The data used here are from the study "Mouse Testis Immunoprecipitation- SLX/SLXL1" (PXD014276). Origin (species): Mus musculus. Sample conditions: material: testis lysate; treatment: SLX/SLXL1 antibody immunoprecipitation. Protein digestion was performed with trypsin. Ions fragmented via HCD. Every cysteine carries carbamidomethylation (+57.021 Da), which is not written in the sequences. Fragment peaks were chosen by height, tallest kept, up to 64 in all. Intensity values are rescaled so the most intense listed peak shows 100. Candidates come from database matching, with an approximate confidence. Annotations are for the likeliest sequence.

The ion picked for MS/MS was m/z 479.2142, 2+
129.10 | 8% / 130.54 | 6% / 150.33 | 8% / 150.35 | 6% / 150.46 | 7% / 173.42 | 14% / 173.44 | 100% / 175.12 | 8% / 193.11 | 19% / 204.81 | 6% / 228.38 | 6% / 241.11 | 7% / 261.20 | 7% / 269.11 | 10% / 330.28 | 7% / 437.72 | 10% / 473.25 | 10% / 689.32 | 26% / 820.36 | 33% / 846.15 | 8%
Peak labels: 175.12 is y1, 473.25 is y4, 689.32 is y6, 820.36 is y7, 269.11 is b2, 241.11 is a2
Interpretation: HMSESPNR - 99%
Modifications: none; Formula: C37H60N14O14S; Precursor mass error: +0.5 ppm; Explained intensity: 31%; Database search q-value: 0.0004; Taxon: Mus musculus; Measured neutral mass: 956.414 Da; Residues whose order the peaks leave open: S3-E4, S5-N7